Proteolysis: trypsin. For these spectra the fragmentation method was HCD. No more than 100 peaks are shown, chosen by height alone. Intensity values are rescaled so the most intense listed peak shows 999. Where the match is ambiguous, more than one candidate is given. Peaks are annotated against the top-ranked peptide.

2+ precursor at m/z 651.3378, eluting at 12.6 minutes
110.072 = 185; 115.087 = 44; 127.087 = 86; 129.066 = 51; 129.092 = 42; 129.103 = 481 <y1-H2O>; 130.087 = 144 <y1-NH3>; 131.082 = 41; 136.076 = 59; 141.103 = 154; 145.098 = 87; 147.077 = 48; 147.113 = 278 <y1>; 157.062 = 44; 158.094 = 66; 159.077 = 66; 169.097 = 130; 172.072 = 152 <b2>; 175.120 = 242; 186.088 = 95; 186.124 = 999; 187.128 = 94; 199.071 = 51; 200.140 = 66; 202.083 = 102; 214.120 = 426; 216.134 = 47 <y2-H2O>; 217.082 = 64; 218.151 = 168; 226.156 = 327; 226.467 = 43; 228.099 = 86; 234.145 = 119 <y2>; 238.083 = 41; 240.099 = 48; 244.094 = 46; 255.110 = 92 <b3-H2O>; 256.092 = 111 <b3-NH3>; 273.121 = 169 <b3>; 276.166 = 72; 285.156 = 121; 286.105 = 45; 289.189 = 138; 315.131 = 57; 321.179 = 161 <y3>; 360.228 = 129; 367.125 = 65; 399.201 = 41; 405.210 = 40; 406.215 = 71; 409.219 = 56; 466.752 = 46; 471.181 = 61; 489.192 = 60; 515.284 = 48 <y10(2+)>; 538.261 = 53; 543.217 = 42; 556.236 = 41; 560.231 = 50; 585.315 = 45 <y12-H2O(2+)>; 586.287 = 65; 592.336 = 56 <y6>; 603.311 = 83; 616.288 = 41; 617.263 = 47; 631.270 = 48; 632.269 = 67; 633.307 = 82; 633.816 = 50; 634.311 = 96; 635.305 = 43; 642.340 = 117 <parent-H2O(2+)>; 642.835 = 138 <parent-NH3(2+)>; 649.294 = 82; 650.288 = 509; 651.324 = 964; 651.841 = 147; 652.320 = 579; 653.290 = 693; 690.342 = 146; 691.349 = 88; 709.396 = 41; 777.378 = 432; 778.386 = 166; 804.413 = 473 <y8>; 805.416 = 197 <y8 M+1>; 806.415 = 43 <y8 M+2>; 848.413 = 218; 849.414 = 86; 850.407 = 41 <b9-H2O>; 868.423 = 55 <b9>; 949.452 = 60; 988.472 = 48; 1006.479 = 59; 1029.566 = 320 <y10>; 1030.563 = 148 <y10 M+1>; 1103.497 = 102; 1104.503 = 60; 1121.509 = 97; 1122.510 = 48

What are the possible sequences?
NGTPKPDASISSK
Estimated probability: 0.99